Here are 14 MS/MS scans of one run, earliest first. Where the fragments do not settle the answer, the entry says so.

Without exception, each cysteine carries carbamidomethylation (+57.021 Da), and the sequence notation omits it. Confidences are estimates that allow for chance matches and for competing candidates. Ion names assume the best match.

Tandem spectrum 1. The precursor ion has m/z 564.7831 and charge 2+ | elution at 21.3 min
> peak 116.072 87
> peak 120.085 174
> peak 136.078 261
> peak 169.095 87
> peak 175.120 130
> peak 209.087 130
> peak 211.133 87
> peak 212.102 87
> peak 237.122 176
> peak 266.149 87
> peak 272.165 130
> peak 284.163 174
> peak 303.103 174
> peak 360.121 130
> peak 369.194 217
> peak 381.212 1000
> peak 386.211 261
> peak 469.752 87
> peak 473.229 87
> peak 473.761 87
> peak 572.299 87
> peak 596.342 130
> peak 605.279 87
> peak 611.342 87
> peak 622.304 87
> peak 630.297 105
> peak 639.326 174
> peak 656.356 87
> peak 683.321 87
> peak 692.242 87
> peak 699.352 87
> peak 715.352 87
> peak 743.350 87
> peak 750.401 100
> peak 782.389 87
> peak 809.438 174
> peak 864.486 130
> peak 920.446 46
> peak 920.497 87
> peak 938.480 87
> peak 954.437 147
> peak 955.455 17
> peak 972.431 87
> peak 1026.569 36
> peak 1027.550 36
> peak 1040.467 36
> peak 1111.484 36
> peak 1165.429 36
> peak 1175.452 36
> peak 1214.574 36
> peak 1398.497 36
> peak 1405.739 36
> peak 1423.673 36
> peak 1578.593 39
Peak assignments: 175.120 y1 +R | 386.211 y3 +PN | 656.356 y5 +NR | 303.103 b2 +[+42.0106]-ME | 360.121 b3 +G | 743.350 b6 +LNR | 954.437 b8 +PN | 369.194 y3-NH3 | 639.326 y5-NH3 | 809.438 y7-NH3 | 938.480 y8-NH3 | 469.752 y8-NH3++ | 715.352 a6
Suggested sequence: [+42.0106]-MEGLNRPNR
Conf.: leaning
Neutral mass: 1127.552 Da

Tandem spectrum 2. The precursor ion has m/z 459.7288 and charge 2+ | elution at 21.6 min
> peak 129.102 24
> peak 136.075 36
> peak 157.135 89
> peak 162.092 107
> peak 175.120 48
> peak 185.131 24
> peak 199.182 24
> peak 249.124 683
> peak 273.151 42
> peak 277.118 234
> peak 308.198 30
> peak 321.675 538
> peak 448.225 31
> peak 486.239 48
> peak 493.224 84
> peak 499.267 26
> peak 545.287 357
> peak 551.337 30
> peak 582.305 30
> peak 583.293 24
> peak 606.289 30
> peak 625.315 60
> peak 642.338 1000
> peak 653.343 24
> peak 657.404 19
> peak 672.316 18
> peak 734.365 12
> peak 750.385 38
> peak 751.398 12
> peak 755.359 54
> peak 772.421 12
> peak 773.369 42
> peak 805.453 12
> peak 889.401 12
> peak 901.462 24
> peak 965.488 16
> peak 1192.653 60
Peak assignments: none
Suggested sequence: no peptide assigned
Neutral mass: 917.443 Da

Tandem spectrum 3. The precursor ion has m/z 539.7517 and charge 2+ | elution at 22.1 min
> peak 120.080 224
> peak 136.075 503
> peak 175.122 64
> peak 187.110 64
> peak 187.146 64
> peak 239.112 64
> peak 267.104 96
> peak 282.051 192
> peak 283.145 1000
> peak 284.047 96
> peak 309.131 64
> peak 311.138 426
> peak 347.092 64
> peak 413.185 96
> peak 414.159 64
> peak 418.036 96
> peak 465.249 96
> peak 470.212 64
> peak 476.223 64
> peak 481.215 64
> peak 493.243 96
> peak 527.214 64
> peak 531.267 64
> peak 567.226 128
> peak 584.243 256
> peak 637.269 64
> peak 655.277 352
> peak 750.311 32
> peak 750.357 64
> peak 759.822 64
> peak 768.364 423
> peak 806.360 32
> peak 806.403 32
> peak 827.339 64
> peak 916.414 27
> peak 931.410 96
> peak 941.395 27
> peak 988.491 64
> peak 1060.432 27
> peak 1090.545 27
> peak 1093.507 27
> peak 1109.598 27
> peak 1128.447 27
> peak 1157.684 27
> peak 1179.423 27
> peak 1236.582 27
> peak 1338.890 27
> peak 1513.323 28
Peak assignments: none
Suggested sequence: no confident match
Neutral mass: 1077.489 Da

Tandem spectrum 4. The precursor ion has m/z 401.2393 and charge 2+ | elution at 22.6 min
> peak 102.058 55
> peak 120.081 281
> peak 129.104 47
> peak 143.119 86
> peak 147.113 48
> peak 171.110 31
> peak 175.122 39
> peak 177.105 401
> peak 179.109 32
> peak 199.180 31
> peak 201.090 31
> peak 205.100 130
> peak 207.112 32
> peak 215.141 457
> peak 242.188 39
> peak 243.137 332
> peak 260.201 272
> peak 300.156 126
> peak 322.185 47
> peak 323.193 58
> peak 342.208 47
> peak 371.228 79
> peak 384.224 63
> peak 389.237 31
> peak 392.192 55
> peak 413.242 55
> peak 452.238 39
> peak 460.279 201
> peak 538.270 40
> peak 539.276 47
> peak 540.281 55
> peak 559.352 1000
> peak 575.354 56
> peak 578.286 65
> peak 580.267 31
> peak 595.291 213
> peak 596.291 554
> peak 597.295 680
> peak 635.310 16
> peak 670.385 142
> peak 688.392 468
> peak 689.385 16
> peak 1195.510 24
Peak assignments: 147.113 y1 +K | 260.201 y2 +L | 389.237 y3 +E | 460.279 y4 +A | 559.352 y5 +V | 688.392 y6 +E | 243.137 b2 +LE | 342.208 b3 +V | 413.242 b4 +A | 129.104 y1-H2O | 242.188 y2-H2O | 371.228 y3-H2O | 670.385 y6-H2O | 215.141 a2 | 300.156 internal EVA
Suggested sequence: LEVAELK
Conf.: fairly confident
Calculated monoisotopic mass: 800.4644 Da
Bonds covered: 6 of 6
Neutral mass: 800.464 Da

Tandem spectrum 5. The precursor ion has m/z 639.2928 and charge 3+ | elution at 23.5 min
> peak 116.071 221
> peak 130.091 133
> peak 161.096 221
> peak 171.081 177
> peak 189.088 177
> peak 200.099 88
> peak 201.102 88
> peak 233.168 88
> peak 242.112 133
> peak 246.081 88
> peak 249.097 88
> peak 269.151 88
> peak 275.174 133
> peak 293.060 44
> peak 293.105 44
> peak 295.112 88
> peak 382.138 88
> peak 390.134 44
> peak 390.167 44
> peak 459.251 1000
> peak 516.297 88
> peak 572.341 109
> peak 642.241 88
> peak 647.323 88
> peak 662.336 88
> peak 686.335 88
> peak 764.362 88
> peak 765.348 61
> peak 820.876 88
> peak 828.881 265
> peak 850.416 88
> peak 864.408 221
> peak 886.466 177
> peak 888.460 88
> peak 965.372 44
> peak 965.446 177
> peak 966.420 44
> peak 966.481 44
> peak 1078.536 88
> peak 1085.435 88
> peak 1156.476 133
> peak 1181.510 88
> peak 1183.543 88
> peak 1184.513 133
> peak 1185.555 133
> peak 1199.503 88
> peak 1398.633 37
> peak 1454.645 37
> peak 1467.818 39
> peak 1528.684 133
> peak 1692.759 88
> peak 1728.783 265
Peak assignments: 275.174 y2 +QK | 459.251 y4 +PS | 572.341 y5 +L | 764.362 y13++ | 828.881 y14++ +E | 864.408 y15++ +A | 189.088 b2 +ST | 242.112 b3-H2O | 382.138 internal DEH
Suggested sequence: STAEEDEHMSNLLPSQK
Conf.: fairly confident
Calculated monoisotopic mass: 1914.8629 Da
Bonds covered: 6 of 16
Neutral mass: 1914.857 Da

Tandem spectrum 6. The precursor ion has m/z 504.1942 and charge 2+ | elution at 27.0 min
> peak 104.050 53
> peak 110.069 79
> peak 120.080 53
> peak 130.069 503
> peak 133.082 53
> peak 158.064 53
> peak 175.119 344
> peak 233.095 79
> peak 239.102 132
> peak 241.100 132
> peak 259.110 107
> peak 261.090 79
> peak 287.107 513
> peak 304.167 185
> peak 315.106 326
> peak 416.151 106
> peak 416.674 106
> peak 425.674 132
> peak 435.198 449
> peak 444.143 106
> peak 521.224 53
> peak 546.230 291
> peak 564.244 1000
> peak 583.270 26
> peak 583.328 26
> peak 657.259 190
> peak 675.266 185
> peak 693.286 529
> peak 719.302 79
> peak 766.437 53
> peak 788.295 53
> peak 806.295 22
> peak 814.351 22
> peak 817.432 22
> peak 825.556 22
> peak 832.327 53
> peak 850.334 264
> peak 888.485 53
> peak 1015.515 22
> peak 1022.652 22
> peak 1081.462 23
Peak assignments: none
Suggested sequence: no peptide assigned
Neutral mass: 1006.374 Da

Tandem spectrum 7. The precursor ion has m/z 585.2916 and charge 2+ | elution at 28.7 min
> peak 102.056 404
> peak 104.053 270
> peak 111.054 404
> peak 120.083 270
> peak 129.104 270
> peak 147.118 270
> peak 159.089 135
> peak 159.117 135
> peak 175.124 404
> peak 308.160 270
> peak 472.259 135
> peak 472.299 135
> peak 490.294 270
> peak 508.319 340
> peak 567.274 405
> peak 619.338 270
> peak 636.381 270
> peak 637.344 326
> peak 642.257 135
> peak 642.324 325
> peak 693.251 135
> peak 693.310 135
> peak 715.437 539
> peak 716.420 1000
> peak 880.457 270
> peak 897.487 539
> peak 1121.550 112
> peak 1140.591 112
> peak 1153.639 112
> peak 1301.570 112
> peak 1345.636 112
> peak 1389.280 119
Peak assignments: none
Suggested sequence: no reliable match
Neutral mass: 1168.569 Da

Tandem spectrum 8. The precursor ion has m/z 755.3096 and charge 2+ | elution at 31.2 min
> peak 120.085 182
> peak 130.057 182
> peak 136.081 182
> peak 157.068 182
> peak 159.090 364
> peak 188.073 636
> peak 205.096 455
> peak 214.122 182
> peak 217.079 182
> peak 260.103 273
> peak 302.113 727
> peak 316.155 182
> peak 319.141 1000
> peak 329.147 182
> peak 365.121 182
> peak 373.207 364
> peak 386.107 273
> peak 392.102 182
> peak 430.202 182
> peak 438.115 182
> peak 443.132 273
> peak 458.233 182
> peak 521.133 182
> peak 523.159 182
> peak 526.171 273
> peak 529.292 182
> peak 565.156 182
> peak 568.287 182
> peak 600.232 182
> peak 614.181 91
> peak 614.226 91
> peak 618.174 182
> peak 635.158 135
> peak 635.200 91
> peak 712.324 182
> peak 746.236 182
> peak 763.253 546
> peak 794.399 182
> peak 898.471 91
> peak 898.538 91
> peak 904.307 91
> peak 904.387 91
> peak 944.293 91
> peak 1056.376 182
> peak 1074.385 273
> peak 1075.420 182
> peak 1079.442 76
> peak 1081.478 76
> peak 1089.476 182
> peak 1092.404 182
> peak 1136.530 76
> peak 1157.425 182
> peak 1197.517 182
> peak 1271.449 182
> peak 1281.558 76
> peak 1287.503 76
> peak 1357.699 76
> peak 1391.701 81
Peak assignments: none
Suggested sequence: unassigned
Neutral mass: 1508.605 Da

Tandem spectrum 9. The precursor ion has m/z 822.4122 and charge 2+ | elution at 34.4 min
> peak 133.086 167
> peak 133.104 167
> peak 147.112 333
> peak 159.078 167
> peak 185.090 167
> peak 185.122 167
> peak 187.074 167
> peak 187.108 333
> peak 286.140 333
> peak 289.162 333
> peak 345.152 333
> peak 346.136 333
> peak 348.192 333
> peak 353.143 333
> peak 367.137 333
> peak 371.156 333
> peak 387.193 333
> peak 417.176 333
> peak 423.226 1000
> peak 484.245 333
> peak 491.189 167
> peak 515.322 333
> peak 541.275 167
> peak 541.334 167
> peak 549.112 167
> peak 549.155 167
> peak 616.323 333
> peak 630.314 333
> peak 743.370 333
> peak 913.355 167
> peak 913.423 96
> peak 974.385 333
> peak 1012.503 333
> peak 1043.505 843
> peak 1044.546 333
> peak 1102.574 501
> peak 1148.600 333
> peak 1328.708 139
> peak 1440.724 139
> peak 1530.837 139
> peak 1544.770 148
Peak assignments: 147.112 y1 +K | 423.226 y3 +FE | 1043.505 y9 | 1544.770 y14 | 187.108 b2 +VS | 387.193 b4 +EA | 286.140 internal DAV
Suggested sequence: VSEATISTFDAVFEK
Conf.: tentative
Neutral mass: 1642.810 Da

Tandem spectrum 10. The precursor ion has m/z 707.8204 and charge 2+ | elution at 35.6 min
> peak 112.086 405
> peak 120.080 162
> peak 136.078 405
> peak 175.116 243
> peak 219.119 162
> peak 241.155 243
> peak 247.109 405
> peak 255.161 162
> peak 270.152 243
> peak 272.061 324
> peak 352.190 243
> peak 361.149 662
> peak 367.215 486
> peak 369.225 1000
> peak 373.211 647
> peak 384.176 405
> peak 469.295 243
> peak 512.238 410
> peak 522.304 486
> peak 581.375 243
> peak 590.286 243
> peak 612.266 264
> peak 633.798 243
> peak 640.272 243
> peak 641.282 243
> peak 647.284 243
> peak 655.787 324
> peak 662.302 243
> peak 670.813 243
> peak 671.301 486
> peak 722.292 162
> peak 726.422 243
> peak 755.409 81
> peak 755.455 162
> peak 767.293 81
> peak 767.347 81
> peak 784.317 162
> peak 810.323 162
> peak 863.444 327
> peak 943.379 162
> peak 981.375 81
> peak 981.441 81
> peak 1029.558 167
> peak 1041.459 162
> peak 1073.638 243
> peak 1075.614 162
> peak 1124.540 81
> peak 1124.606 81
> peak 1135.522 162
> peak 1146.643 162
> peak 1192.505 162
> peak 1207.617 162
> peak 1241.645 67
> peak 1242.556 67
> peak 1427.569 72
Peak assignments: none
Suggested sequence: no confident match
Neutral mass: 1413.626 Da

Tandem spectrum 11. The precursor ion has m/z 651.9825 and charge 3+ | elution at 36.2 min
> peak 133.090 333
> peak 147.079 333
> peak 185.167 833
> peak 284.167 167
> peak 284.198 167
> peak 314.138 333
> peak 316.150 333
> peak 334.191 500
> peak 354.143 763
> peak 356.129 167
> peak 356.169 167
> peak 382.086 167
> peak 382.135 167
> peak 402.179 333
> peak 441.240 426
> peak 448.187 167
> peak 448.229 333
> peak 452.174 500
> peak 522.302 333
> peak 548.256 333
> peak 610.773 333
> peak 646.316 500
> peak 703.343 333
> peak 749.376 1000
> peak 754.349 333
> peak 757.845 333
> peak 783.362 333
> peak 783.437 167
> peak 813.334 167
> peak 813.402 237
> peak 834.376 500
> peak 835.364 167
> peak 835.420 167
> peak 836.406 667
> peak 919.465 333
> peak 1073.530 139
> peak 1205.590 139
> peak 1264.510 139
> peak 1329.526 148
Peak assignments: none
Suggested sequence: no reliable match
Neutral mass: 1952.926 Da

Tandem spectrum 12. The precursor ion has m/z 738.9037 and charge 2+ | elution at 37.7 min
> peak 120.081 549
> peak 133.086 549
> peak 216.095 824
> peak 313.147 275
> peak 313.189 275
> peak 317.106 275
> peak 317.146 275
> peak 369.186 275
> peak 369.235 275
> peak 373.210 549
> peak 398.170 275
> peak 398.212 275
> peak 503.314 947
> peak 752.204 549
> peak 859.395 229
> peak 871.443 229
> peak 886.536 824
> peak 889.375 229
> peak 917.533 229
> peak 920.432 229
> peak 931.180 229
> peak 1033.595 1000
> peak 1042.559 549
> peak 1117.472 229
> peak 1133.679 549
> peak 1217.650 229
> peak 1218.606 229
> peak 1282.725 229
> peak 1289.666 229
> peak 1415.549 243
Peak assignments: 503.314 y5 | 886.536 y9 | 1033.595 y10 +F | 216.095 b3 +SAG | 313.189 internal NVV | 120.081 imm F
Suggested sequence: SAGEVFANVVSGVLK
Conf.: leaning
Neutral mass: 1475.793 Da

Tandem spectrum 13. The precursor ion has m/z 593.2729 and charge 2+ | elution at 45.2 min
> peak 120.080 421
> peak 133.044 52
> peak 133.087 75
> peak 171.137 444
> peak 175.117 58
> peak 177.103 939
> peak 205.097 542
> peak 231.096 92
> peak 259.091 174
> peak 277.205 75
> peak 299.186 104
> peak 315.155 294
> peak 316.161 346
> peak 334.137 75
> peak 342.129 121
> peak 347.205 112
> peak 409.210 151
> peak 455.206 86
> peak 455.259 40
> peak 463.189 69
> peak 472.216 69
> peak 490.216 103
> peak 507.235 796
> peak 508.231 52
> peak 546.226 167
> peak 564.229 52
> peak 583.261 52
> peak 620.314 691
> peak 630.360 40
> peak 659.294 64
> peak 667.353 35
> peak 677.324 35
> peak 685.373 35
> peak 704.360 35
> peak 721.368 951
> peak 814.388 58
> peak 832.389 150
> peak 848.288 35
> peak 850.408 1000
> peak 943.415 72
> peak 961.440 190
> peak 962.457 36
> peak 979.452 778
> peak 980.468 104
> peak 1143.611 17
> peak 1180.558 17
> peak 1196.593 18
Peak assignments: none
Suggested sequence: none found
Neutral mass: 1184.531 Da

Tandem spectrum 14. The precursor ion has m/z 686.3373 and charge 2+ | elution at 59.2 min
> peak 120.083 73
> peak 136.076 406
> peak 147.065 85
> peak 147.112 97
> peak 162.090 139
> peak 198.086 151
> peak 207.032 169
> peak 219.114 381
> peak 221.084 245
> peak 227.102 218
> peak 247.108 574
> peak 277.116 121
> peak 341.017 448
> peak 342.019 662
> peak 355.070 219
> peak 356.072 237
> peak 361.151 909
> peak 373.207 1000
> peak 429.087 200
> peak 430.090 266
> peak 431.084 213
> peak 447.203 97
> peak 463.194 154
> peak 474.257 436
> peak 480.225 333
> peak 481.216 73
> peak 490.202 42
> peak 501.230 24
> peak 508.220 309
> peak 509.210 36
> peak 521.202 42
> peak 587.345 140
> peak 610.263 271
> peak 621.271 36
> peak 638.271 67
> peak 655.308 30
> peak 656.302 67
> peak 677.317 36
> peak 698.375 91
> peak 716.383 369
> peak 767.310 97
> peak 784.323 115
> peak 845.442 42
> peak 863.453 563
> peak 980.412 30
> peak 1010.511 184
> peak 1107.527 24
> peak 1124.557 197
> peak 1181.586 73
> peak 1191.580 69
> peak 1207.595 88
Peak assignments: none
Suggested sequence: no confident match
Neutral mass: 1370.660 Da

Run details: The sample was prepared from Cicer arietinum. Sample conditions: material: seed; extract: TiO2 phosphopeptide enrichment. Protein cleavage by trypsin. The instrument used was TripleTOF 6600.